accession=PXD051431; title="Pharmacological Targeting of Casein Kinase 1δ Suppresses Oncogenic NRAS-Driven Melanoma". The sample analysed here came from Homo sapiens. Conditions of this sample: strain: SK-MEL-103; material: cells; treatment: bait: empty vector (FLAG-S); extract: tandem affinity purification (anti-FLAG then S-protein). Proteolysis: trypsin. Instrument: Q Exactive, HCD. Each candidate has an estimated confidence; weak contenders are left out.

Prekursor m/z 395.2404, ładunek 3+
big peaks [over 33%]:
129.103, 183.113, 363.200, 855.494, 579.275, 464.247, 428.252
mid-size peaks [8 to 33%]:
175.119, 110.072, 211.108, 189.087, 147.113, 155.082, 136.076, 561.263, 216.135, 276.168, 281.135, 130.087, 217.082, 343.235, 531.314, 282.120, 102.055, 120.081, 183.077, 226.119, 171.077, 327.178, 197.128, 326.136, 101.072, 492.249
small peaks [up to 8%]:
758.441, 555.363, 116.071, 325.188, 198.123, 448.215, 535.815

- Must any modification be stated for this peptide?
  No reportable modification.

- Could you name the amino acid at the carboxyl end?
  K = lysine.

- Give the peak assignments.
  {"y1-18": 129.103, "y1-17": 130.087, "y1": 147.113, "b2-18": 183.113, "int. PGA": 226.119, "int. PGAV": 325.188, "y3": 343.235, "y9(2+)": 428.252, "y5": 531.314, "y11(2+)": 535.815, "y8": 758.441, "y9": 855.494}

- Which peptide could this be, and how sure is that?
  ISKPGAVSTPVK
Certainty: 99%

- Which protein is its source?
  Tight junction protein 1 (TJP1, Q07157), residues 346 to 357.

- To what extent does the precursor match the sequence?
  From the calculated m/z, 395.2397, an error of +1.8 ppm follows.

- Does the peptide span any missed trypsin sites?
  The peptide contains none.

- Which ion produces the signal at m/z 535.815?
  You are looking at y11(2+) at m/z 535.815, which corresponds to the last 11 residues (SKPGAVSTPVK), charge 2+.